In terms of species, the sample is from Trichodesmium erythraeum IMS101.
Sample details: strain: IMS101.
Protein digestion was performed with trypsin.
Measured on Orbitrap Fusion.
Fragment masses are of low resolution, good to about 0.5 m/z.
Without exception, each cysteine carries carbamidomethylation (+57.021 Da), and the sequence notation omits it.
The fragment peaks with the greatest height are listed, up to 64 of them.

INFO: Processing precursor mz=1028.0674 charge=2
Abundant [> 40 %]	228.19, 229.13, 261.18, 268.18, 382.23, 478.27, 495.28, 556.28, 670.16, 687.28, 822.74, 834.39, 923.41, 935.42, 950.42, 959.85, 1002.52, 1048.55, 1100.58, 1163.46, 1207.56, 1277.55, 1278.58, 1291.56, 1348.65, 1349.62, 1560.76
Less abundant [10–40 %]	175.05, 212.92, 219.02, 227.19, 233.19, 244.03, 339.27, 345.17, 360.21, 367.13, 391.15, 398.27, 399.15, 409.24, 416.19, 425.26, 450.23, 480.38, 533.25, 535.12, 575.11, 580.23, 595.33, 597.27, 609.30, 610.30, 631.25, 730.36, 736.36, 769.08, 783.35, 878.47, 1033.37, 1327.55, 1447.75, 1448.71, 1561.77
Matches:
- INPAVLVAAQEAGIQEIYR (90%)
Modifications: none
Theoretical neutral mass: 2054.1160 Da
Share of listed intensity explained: 19%
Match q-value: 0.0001
Organism: Trichodesmium erythraeum
Observed mass: 2054.120 Da
Ion assignments: b5 495.28; y11 1277.55; y14 1560.76; b2 228.19; y12 1348.65; b5-NH3 478.27; y1 175.05; y13 isotope 1448.71; y13 1447.75; y4 580.23; y7 878.47; y14 isotope 1561.77